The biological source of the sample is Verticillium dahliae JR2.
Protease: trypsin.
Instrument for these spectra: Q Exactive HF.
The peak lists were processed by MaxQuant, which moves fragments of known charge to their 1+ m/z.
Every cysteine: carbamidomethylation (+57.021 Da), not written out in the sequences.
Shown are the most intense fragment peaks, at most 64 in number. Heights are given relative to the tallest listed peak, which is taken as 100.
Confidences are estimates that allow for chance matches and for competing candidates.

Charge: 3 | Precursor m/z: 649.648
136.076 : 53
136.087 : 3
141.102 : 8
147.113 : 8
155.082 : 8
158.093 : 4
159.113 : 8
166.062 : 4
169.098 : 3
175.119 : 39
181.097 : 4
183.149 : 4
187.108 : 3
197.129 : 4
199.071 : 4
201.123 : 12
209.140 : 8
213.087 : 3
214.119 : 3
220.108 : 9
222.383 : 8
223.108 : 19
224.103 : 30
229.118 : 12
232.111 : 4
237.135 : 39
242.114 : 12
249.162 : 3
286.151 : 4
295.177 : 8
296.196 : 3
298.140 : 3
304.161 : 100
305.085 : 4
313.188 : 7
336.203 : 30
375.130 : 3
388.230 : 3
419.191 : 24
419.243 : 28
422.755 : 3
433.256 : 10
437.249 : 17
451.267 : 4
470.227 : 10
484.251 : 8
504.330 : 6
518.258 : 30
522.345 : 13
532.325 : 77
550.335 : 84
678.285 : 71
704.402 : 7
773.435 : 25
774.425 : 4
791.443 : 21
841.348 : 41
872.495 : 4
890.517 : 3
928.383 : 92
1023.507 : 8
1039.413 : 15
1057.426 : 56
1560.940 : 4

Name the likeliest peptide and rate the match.
1) VHVTIPGSVESYCVDER 0.99

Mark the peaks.
175.119 -> y1+; 304.161 -> y2+; 419.191 -> y3+; 518.258 -> y4+; 678.285 -> y5+; 841.348 -> y6+; 928.383 -> y7+; 1057.426 -> y8+; 237.135 -> b2+; 336.203 -> b3+; 437.249 -> b4+; 550.335 -> b5+; 704.402 -> b7+; 791.443 -> b8+; 890.517 -> b9+; 158.093 -> y1-NH3+; 286.151 -> y2-H2O+; 1039.413 -> y8-H2O+; 419.243 -> b4-H2O+; 532.325 -> b5-H2O+; 773.435 -> b8-H2O+; 872.495 -> b9-H2O+; 209.140 -> a2+; 155.082 -> internal-PG; 159.113 -> internal-SV-CO; 169.098 -> internal-SV-H2O; 187.108 -> internal-SV; 201.123 -> internal-VT; 224.103 -> internal-PGS-H2O; 229.118 -> internal-VE; 242.114 -> internal-PGS; 375.130 -> internal-CVD; 451.267 -> internal-HVTI; 470.227 -> internal-PGSVE; 136.076 -> imm. Y